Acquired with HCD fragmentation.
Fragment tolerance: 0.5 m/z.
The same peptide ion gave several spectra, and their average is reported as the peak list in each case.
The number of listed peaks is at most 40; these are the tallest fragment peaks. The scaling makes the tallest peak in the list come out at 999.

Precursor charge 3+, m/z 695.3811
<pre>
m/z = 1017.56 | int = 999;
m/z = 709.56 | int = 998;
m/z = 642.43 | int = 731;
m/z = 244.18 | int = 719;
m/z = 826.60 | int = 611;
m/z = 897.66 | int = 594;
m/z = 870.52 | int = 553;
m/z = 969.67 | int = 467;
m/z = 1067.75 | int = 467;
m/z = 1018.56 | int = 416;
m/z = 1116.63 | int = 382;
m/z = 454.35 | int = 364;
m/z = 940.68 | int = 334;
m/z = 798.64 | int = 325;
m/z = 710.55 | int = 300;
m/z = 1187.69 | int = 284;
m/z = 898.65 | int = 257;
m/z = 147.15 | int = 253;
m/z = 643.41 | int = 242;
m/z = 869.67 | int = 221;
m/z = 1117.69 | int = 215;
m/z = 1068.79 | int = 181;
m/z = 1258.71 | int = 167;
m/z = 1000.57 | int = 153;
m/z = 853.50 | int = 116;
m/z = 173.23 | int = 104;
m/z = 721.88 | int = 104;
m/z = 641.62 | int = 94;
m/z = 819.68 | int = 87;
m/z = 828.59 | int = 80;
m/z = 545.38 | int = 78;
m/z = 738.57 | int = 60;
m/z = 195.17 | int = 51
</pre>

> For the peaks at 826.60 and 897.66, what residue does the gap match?
Gap 71.06: alanine (A), residue mass 71.04.

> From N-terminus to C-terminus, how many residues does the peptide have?
19 residues.

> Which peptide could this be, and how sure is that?
RVVVVSSVAAVFNNPDWPK
Chance of being right: 0.99

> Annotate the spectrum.
147.15 = y_1 | 244.18 = y_2 | 545.38 = y_4 | 642.43 = y_5 | 870.52 = y_7 | 1017.56 = y_8 | 1116.63 = y_9 | 1187.69 = y_10 | 1258.71 = y_11 | 454.35 = b_4 | 826.60 = b_8 | 897.66 = b_9 | 1067.75 = b_11 | 721.88 = b_14 2+ | 969.67 = b_18 2+ | 738.57 = y_6-H2O | 853.50 = y_7-NH3 | 1000.57 = y_8-NH3 | 709.56 = b_7-H2O | 798.64 = a_8 | 869.67 = a_9 | 643.41 = y_5 13C | 710.55 = b_7-H2O 13C | 898.65 = b_9 13C | 1018.56 = y_8 13C | 1068.79 = b_11 13C | 1117.69 = y_9 13C

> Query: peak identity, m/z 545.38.
The signal at m/z 545.38 corresponds to y_4, namely the last 4 residues (DWPK), charge 1+.

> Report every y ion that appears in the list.
y1, y2, y4, y5, y7, y8, y9, y10 and y11.